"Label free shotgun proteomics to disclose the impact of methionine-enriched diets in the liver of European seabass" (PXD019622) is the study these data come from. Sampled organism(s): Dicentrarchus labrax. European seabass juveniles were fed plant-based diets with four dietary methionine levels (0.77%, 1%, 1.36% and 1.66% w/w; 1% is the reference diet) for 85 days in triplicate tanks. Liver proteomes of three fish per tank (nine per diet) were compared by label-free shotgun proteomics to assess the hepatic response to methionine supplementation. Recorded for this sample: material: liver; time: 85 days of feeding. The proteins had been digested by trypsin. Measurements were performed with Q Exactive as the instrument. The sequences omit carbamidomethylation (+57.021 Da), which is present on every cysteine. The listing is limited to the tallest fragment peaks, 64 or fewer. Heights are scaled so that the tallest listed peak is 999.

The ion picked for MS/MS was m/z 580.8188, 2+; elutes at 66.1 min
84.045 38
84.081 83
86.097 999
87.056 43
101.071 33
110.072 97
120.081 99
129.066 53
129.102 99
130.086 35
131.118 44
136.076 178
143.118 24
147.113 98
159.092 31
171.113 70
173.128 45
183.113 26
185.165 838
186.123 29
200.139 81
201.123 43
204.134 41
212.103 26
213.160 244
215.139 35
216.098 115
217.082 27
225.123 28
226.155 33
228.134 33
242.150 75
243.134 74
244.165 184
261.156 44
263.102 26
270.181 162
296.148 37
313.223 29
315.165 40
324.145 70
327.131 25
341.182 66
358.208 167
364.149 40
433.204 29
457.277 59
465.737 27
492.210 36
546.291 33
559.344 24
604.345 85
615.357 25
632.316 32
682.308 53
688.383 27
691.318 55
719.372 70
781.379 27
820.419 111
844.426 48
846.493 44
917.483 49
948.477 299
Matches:
  VLGATDFVNPK: confident
Formula: C53H85N13O16
Precursor mass error: -0.6 ppm
Matched intensity: 71%
Cleavages seen: 9 of 10
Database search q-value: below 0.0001
Protein's organism: Dicentrarchus labrax
Precursor neutral mass: 1159.623 Da
Order taken from the database: V1-L2
Assigned peaks: 84.08 is imm. K-17, 86.10 is imm. L/I, 87.06 is imm. N, 101.07 is GA-28 internal, 120.08 is imm. F, 129.07 is GA internal, 129.10 is y1-18, 130.09 is y1-17, 143.12 is LG-28 internal, 147.11 is y1, 171.11 is LG internal, 185.17 is a2, 212.10 is NP internal, 213.16 is b2, 217.08 is TD internal, 226.16 is y2-18, 242.15 is LGA internal, 244.17 is y2, 263.10 is DF internal, 270.18 is b3, 341.18 is y3-17, 358.21 is y3, 364.15 is TDF internal, 457.28 is y4, 465.74 is y9-18^2, 604.35 is y5, 719.37 is y6, 820.42 is y7, 948.48 is y9